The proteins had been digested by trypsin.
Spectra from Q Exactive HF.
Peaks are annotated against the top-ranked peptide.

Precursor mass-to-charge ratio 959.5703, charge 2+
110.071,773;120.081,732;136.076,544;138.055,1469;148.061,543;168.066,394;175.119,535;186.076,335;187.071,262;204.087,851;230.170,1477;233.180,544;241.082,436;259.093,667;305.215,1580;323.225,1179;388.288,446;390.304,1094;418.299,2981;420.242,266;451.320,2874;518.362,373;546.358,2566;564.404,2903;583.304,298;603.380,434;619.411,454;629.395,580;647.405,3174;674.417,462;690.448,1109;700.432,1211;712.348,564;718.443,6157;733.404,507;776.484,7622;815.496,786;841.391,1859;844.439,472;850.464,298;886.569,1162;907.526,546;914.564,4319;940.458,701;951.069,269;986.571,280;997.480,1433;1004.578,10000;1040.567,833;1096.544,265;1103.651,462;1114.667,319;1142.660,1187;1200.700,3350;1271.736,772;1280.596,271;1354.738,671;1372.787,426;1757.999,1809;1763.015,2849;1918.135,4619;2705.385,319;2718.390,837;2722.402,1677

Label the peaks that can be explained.
y1	451.320
y2	564.404
y4	776.484
y5	907.526
y6	1004.578
y7	1103.651
y8	1200.700
y9	1271.736
y10	1372.787
b1	418.299
b2	546.358
b3	647.405
b4	718.443
b5	815.496
b6	914.564
b8	1142.660
b10	1354.738
y6-H2O	986.571
b3-H2O	629.395
b4-H2O	700.432
a1	390.304
a2	518.362
a3	619.411
a4	690.448
a6	886.569
a8	1114.667
precursor	1918.135
intact tag	305.215

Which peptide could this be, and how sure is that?
[+304.2071]-LQTAPVPMPDLK[+304.2071] [99%]